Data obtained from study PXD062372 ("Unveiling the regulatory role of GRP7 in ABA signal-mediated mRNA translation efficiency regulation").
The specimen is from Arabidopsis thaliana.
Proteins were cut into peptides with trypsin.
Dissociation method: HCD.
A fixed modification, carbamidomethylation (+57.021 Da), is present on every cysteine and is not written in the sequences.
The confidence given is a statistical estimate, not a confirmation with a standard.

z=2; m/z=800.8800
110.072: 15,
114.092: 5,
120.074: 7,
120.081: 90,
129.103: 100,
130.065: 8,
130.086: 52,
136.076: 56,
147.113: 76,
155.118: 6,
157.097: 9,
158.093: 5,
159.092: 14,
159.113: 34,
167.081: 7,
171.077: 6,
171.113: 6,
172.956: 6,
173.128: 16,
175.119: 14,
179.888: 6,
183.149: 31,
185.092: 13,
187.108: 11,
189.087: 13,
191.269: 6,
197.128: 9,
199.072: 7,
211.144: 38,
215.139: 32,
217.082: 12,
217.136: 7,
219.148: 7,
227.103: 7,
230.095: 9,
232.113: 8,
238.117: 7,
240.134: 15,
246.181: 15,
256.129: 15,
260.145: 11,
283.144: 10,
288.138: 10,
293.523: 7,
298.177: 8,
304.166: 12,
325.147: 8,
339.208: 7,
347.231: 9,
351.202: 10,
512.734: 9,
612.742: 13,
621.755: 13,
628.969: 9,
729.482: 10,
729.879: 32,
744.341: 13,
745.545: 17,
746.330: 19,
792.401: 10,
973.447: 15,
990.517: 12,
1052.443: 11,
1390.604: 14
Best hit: LPSACVGDMVMATVK with a sodium ion in place of a proton (+21.982 Da) (unlocalised) [high, 90%]
Annotation: y1-H2O (129.103), y1-NH3 (130.086), y1 (147.113), a2 (183.149), b2 (211.144), int. PSA-H2O (238.117), y2 (246.181), int. PSA (256.129), b3 (298.177), y3 (347.231), b4-H2O (351.202), y14++ (744.341), y9 (973.447), b10 (1052.443), y13 (1390.604)